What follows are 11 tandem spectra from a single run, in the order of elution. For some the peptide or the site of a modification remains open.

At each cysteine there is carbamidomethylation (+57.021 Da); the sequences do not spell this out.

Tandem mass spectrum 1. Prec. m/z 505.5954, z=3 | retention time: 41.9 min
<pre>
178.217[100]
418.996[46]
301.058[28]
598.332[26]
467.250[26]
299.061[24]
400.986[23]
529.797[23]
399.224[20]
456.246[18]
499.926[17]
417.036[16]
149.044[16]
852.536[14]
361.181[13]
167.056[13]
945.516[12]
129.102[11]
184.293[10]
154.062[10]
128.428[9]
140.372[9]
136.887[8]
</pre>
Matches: {"DGFHLVK[+114.0429]DKADR": 0.50, "DGFHLVKDK[+114.0429]ADR": 0.35}
Same sequence; the site is what is uncertain.
Explained peaks (best match):
y3+	361.18
y9+++	399.22
b7++	456.25
p-NH3+++	499.93
y8++	529.80
y9++	598.33
y7+	945.52

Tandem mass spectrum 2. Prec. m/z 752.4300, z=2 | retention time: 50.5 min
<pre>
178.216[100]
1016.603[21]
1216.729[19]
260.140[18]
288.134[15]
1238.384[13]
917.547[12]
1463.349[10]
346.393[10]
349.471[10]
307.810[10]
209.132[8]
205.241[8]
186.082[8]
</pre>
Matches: {"TWTVVDAKTLK[+114.0429]K": 0.50, "TWTVVDAK[+114.0429]TLKK": 0.35}
Same sequence; the site is what is uncertain.
Explained peaks (best match):
a2+	260.14
b2+	288.13
y7+	917.55
y8+	1016.60
y10+	1216.73

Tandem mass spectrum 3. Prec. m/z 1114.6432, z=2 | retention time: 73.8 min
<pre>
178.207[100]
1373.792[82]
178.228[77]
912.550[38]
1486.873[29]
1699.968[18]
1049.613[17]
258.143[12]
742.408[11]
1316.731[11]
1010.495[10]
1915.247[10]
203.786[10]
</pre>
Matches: {"GVTIASGGVLPNIHPELLAK[+114.0429]K": 0.90}
Bond coverage: 6 of 20
Explained peaks:
b3+	258.14
b9+	742.41
y7+	912.55
y8+	1049.61
b14+	1316.73
y11+	1373.79
y12+	1486.87
y15+	1699.97

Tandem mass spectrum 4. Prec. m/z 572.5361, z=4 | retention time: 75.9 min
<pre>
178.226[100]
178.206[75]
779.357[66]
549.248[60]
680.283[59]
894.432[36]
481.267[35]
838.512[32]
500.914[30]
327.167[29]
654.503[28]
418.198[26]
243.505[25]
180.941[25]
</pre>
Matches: {"KEFSPFGTITSAK[+114.0429]VMMEGGR": 0.85}
Bond coverage: 5 of 19
Explained peaks:
y4+	418.20
y5+	549.25
y6+	680.28
y7+	779.36
b8+	894.43

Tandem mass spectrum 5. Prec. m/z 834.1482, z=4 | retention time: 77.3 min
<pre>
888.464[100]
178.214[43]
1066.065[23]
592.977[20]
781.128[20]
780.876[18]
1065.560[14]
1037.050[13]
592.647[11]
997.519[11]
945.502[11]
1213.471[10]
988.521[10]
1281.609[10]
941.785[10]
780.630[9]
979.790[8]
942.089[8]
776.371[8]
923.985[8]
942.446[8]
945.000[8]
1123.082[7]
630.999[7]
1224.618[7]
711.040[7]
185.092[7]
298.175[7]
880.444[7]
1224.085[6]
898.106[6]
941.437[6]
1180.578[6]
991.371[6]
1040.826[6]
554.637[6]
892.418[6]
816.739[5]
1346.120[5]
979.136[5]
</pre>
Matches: {"VDPSLMEDSDDGPSLPTK[+114.0429]QNEEFRPFIR": 0.90}
Bond coverage: 12 of 27
Explained peaks:
int(PS)	185.09
int(PSL)	298.18
y13+++	592.65
y13+++ iso1	592.98
y13++	888.46
y23+++	941.44
y14++	945.00
y14++ iso1	945.50
y24+++	979.14
y15++	988.52
y16++	1037.05
y17++	1065.56
y17++ iso1	1066.07
y18++	1123.08
y19++	1180.58
y20++	1224.09
y21++	1281.61
y22++	1346.12

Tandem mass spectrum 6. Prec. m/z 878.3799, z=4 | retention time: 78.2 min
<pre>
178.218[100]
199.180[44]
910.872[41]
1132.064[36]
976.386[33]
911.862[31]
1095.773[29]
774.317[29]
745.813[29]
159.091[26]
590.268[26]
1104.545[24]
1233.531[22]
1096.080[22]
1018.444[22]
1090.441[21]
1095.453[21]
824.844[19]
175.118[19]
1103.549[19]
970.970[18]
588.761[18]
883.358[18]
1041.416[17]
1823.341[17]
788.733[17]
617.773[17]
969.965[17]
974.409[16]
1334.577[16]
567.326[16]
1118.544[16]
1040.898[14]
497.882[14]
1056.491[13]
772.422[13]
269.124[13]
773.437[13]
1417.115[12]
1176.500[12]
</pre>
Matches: {"ILPGNMK[+114.0429]DNFWEMGDTGPCGPCSEIHYDR": 0.90}
Bond coverage: 11 of 28
Explained peaks:
W immonium	159.09
y1+	175.12
a2+	199.18
int(PGN)	269.12
y9++	588.76
y4+	590.27
y12++	745.81
y13++	774.32
y14++	824.84
y16++	910.87
y17++	976.39
y18++	1040.90
y27+++	1095.45
y9+	1176.50
y10+	1233.53

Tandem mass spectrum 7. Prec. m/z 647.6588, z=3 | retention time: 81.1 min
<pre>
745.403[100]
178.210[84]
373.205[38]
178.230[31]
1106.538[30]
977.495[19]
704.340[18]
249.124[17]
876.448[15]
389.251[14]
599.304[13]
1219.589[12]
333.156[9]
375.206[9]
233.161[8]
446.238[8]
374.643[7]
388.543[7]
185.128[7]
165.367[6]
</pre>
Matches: {"EFLFNAIETMPCVK[+114.0429]K": 0.80, "EFLFNAIETMPCVKK[+114.0429]": 0.10}
Same sequence; the site is what is uncertain.
Explained peaks (best match):
int(AI)	185.13
a2+	249.12
int(FNA)	333.16
y5++	373.21
int(LFN)	375.21
y2+	389.25
int(LFNA)	446.24
b6-H2O+	704.34
y5+	745.40
y6+	876.45
y7+	977.50
y8+	1106.54

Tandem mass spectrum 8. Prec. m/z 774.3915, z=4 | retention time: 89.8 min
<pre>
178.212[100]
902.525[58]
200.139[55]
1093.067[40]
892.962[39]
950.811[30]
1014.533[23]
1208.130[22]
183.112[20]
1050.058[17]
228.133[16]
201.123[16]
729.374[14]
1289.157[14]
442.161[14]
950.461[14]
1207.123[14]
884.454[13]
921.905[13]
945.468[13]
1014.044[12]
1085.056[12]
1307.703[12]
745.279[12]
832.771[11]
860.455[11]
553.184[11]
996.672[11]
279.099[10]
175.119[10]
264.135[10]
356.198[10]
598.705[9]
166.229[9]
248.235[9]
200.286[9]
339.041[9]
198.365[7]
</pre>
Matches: {"NLQYYDISAK[+114.0429]SNYNFEKPFLWLAR": 0.85, "NLQYYDISAKSNYNFEK[+114.0429]PFLWLAR": 0.05}
Same sequence; the site is what is uncertain.
Bond coverage: 9 of 23
Explained peaks (best match):
y1+	175.12
a2+	200.14
b2+	228.13
b3+	356.20
int(YYD)	442.16
y14-NH3++	884.45
y14++	892.96
y7+	902.53
b22+++	950.46
y15++	1014.04
y17++	1093.07
y19++	1207.12

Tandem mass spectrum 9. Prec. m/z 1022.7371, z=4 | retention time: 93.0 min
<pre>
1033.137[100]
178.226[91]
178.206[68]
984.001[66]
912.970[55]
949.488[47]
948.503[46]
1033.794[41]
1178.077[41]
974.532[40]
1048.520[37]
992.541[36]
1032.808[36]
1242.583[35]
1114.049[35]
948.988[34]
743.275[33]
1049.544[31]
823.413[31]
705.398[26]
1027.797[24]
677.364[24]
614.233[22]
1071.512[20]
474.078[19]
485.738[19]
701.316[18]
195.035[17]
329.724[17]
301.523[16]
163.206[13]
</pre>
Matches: {"STVFK[+114.0429]TTIPEEEEEEEEAAGVVVEEELFHQQGTPR": 0.60}
Explained peaks:
y8++	485.74
int(PEEEE)	614.23
b5+	677.36
int(PEEEEE)	743.28
y7+	823.41
y16++	912.97
b8-H2O+	974.53
y18++	984.00
b8+	992.54
y27+++	1032.81
y27+++ iso1	1033.14
y19++	1048.52

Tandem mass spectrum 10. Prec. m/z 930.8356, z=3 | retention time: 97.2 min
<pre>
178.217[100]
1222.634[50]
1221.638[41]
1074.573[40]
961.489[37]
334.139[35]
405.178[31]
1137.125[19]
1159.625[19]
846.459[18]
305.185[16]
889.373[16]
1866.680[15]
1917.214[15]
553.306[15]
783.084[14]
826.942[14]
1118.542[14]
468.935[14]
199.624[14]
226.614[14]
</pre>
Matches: {"DAFALAK[+114.0429]EKAPSIIFIDELDAIGTK": 0.50, "DAFALAKEK[+114.0429]APSIIFIDELDAIGTK": 0.40}
Same sequence; the site is what is uncertain.
Explained peaks (best match):
y3+	305.19
b3+	334.14
b4+	405.18
y8+	846.46
y9+	961.49
y10+	1074.57
y20++	1137.13
b10+	1159.63
y11+	1221.64
y11+ iso1	1222.63

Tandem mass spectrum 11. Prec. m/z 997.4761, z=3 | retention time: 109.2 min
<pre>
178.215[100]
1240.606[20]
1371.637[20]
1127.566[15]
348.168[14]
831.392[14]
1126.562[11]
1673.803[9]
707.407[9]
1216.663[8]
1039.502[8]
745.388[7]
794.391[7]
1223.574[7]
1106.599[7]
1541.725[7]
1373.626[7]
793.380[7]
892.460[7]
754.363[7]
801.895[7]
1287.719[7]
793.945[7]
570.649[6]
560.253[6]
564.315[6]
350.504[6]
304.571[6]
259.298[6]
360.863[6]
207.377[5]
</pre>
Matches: {"[-17.0265]-QVHPDTGISSK[+114.0429]AMGIMNSFVNDIFER": 0.90}
Bond coverage: 11 of 25
Explained peaks:
b3+	348.17
b5+	560.25
y4+	564.32
y6+	793.38
b15-NH3++	801.90
b8+	831.39
y7+	892.46
y8+	1039.50
y9+	1126.56
y9+ iso1	1127.57
y10-NH3+	1223.57
y10+	1240.61
y11+	1371.64
y13+	1541.73

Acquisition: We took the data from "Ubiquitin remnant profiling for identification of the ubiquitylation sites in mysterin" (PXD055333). Organism: Homo sapiens. Experimental condition: strain: HEK293T; material: cells; genotype: mysterin RING finger and RZ finger mutant (H4014N/H4509A) overexpression; extract: K-ε-GG ubiquitin remnant peptide enrichment. The protease here was trypsin. Acquired on Orbitrap Fusion Lumos with HCD.